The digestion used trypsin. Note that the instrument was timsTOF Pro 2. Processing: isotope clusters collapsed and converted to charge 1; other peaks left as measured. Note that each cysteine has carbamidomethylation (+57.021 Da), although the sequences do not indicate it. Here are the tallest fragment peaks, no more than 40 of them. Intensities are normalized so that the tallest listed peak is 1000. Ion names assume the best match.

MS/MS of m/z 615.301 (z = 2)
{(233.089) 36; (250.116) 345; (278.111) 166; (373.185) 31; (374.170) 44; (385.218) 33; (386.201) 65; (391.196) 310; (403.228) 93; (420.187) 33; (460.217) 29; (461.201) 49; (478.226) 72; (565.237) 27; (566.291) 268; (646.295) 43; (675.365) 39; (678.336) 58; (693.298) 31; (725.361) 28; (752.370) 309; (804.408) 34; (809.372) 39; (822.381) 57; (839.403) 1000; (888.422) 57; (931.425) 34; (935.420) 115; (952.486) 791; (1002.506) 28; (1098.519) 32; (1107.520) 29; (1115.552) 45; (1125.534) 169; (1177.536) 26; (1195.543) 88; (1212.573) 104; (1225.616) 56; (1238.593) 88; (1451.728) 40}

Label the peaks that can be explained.
403.228 → y_3
566.291 → y_4
752.370 → y_5
839.403 → y_6
952.486 → y_7
1115.552 → y_8
278.111 → b_2
391.196 → b_3
478.226 → b_4
385.218 → y_3-H2O
386.201 → y_3-NH3
822.381 → y_6-NH3
1098.519 → y_8-NH3
373.185 → b_3-H2O
374.170 → b_3-NH3
460.217 → b_4-H2O
461.201 → b_4-NH3
646.295 → b_5-H2O
250.116 → a_2
420.187 → internal YQQ
565.237 → internal SWYQ

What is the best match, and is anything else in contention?
1. NYLSWYQQK, 99%

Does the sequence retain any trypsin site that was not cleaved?
No missed sites.

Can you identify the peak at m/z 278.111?
m/z 278.111 is assigned as b_2, that is, the first 2 residues (NY), charge 1+.

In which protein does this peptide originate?
Immunoglobulin kappa variable 8-18 (Igkv8-18, A0A0B4J1J3), residues 57 to 65 (not unique: other genes encoding it, 1).

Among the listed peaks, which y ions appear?
y3, y4, y5, y6, y7 and y8.